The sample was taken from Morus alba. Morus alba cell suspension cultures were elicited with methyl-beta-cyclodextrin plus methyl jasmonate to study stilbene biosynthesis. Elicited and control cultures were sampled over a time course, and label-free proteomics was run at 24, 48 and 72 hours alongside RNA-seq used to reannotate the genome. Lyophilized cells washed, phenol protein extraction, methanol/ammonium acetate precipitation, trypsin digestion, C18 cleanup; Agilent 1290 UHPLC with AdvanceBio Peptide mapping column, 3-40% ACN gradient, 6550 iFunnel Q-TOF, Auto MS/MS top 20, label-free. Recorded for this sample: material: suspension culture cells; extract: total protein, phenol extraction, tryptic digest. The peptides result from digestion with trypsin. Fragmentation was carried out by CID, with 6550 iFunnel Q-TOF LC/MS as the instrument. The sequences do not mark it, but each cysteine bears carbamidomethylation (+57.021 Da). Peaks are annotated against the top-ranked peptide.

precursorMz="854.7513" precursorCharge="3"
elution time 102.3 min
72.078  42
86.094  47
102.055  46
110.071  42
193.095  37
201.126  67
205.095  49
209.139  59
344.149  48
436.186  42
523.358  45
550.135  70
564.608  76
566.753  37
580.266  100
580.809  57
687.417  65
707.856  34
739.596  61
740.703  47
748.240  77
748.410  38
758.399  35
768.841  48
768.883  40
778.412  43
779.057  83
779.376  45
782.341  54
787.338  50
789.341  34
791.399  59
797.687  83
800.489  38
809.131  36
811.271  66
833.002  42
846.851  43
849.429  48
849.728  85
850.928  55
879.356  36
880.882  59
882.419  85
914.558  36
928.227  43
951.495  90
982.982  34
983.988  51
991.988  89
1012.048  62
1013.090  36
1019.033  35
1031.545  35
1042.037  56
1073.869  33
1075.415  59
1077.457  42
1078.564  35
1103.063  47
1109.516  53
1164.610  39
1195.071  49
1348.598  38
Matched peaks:
72.08	immonium V
86.09	immonium L/I
110.07	immonium H
201.13	a2
344.15	b3
580.27	b5
687.42	y6
789.34	b15(2+)
791.40	y15(2+)
800.49	y7
914.56	y8
982.98	y19-18(2+)
991.99	y19(2+)
1109.52	b11
Sequences that fit:
  IDDHVACAVAGIMSDANILINTAR with a sodium ion in place of a proton (+21.982 Da) (unlocalised) [tentative, 40%]